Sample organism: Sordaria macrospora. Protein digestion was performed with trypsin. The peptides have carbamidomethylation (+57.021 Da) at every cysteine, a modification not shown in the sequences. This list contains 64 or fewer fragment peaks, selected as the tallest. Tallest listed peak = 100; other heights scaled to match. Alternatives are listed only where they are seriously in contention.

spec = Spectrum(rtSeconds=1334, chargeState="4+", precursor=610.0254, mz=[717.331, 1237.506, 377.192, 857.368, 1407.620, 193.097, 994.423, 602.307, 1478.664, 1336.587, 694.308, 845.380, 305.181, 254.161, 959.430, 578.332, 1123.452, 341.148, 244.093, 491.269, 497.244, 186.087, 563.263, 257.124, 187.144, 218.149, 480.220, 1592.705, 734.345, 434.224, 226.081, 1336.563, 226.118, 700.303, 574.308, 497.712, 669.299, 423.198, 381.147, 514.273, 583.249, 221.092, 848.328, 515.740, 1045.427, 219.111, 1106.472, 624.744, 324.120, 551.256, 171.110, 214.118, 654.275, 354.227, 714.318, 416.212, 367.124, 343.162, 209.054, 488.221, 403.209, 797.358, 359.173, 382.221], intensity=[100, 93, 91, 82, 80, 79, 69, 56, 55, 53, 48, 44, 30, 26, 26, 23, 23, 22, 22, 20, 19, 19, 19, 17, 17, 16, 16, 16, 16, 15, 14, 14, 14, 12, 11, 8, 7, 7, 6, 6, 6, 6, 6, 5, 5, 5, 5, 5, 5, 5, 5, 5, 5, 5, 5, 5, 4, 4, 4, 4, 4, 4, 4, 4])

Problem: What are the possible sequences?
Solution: GYRPQDQNAAVNEHYMEESAK
Confidence: 99%
Alternatives: none found

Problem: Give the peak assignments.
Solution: 186.09: int(NA), 193.10: a2, 214.12: int(VN), 218.15: y2, 221.09: b2, 226.12: int(PQ), 244.09: int(QD), 254.16: int(RP), 257.12: int(NAA), 305.18: y3, 341.15: int(PQD), 343.16: int(VNE), 359.17: b6++, 377.19: b3, 382.22: int(RPQ), 416.21: y4-H2O, 423.20: b7++, 434.22: y4, 480.22: b8++, 497.24: int(RPQD), 497.71: y8++, 515.74: b9++, 551.26: b10++, 563.26: y5, 574.31: a5, 583.25: int(PQDQN), 602.31: b5, 694.31: y6, 700.30: b6-NH3, 717.33: b6, 845.38: b7, 857.37: y7, 959.43: b8, 994.42: y8, 1237.51: y10, 1336.59: y11, 1407.62: y12, 1478.66: y13, 1592.71: y14

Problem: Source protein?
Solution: Uncharacterized protein (SMACR_07131, A0A8S8ZZ52), residues 41 to 61.

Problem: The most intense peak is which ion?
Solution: It is b6 at m/z 717.331: the first 6 residues (GYRPQD), charge 1+.